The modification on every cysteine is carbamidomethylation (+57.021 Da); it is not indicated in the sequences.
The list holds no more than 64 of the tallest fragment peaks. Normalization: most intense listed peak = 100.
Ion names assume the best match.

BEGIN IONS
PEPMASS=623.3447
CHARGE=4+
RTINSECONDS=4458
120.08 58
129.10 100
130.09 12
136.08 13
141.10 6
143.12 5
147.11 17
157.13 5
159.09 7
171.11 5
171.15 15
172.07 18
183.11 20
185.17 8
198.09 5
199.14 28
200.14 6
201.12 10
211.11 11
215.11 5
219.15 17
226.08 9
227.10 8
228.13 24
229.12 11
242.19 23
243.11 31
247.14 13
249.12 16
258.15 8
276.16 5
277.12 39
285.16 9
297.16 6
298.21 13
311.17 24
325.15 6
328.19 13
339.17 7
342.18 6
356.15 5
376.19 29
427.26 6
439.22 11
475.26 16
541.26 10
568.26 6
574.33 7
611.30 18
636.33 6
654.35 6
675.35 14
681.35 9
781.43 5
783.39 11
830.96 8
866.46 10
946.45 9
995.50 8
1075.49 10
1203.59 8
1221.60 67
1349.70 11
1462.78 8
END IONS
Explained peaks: 147.11 -> y1, 276.16 -> y2, 439.22 -> y3, 568.26 -> y4, 681.35 -> y5, 866.46 -> y7, 995.50 -> y8, 1221.60 -> y10, 611.30 -> y10^2, 1349.70 -> y11, 675.35 -> y11^2, 1462.78 -> y12, 781.43 -> y13^2, 830.96 -> y14^2, 228.13 -> b2, 285.16 -> b3, 129.10 -> y1-H2O, 130.09 -> y1-NH3, 258.15 -> y2-H2O, 1203.59 -> y10-H2O, 211.11 -> b2-NH3, 339.17 -> b4-NH3, 200.14 -> a2, 243.11 -> int NGA, 298.21 -> int VVV, 328.19 -> int EVV, 342.18 -> int NGAV, 356.15 -> int PEE, 376.19 -> int VFE, 427.26 -> int EVVV, 475.26 -> int VFEV, 541.26 -> int PEEGK, 654.35 -> int PEEGKL, 120.08 -> imm. F, 136.08 -> imm. Y
First choice: INGAVFEVVVLKPEEGKLEYEK (99%)
Molecular formula: C115H184N26O35; Calculated mass: 2489.3417 Da; Matched intensity: 63%; Cleavages seen: 14 of 21; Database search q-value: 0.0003

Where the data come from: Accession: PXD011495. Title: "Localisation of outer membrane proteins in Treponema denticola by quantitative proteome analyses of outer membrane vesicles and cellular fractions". The biological material was derived from Treponema denticola ATCC 35405. Experimental condition: strain: ATCC 35405. The protein sample was treated with trypsin for digestion. Precursors were fragmented using HCD; instrument: Q Exactive.